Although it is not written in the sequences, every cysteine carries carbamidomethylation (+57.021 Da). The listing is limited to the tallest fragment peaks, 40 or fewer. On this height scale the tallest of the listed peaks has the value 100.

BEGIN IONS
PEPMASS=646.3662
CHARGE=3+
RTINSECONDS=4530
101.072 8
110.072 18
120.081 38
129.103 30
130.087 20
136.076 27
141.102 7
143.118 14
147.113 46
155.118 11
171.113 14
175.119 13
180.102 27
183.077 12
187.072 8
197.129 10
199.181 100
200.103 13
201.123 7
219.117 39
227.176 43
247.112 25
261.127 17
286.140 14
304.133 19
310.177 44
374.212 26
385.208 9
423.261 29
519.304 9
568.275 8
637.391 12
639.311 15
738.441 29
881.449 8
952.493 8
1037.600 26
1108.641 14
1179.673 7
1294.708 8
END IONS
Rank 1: ILM(ox)VGLDAAGK(gg)TTILYK
Confidence in the match: 99%
Modifications: oxidation on M3 and a diglycine remnant of ubiquitin on K11; Backbone bonds with an ion: 11 of 16; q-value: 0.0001; Measured neutral mass: 1936.077 Da
Explained peaks: 199.181 = a2, 147.113 = y1, 310.177 = y2, 227.176 = b2, 219.117 = internal M(ox)V-28, 129.103 = y1-18, 423.261 = y3, 738.441 = y6, 136.076 = immonium Y, 374.212 = b3, 1037.600 = y8, 247.112 = internal M(ox)V, 130.087 = y1-17, 304.133 = internal M(ox)VG, 261.127 = internal LM(ox), 286.140 = internal GLD, 171.113 = internal GL, 143.118 = internal GL-28, 1108.641 = y9, 200.103 = internal AAG, 637.391 = y5, 385.208 = internal VGLD, 519.304 = y8^2+, 1294.708 = y11, 187.072 = internal DA, 1179.673 = y10

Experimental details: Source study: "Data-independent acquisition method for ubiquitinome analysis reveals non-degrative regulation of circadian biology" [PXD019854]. Species: Homo sapiens. Sample details: strain: U2OS; material: cells; treatment: MG132 (proteasome inhibitor); dose: 10 µM; time: 4 h; medium: DMEM with 10% fetal bovine serum; extract: diGly (K-ε-GG) antibody enrichment; fraction: pool P1. For digestion, trypsin was used. Spectra were recorded on Q Exactive using HCD fragmentation.